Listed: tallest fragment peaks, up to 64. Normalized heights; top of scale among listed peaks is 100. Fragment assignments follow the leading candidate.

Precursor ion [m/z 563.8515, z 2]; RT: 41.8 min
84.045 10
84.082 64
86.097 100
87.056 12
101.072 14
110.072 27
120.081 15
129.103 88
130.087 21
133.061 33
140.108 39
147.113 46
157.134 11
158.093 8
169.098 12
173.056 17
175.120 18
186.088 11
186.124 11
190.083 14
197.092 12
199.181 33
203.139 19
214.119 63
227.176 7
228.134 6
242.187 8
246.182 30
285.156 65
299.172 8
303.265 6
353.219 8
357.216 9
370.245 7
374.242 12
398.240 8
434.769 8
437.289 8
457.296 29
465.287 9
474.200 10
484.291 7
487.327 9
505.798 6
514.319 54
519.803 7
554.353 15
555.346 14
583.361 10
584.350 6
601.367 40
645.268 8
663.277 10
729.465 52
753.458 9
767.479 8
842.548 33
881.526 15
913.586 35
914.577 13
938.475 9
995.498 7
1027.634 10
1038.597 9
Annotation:
y(1) +K 147.113
y(2) +V 246.182
y(3) +Q 374.242
y(4) +L 487.327
y(5) +N 601.367
y(6) +K 729.465
y(7) +L 842.548
y(8) +A 913.586
y(8)²⁺ 457.296
y(9) +N 1027.634
y(9)²⁺ 514.319
b(2) +VN 214.119
b(3) +A 285.156
b(4) +L 398.240
b(7) +KNL 753.458
b(8) +Q 881.526
y(1)-H2O 129.103
y(1)-NH3 130.087
y(3)-NH3 357.216
y(5)-NH3 584.350
y(9)-NH3²⁺ 505.798
b(2)-NH3 197.092
a(2) 186.124
a(4) 370.245
precursor-NH3²⁺ 555.346
int NA-CO 158.093
int NA 186.088
int NL 228.134
int LK 242.187
int NAL 299.172
int KNLQ 484.291
imm(Q-NH3) 84.045
imm(K-NH3) 84.082
imm(L/I) 86.097
imm(N) 87.056
imm(Q) 101.072
Best hit: VNALKNLQVK - very high
Calculated mass: 1125.6870 Da; Error: +1.3 ppm; Intensity explained: 71%; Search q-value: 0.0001; Measured neutral mass: 1125.688 Da; Residues whose order the peaks leave open: none

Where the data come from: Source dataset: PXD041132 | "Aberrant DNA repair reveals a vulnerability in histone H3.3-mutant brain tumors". Origin (species): Homo sapiens. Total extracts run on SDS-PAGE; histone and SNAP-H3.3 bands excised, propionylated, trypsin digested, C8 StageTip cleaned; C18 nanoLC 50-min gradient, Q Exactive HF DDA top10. The sample: strain: U2OS; material: cells (histone gel bands from total extract). Cleaved with trypsin. Instrument used: Q Exactive HF. Fragmentation used: HCD.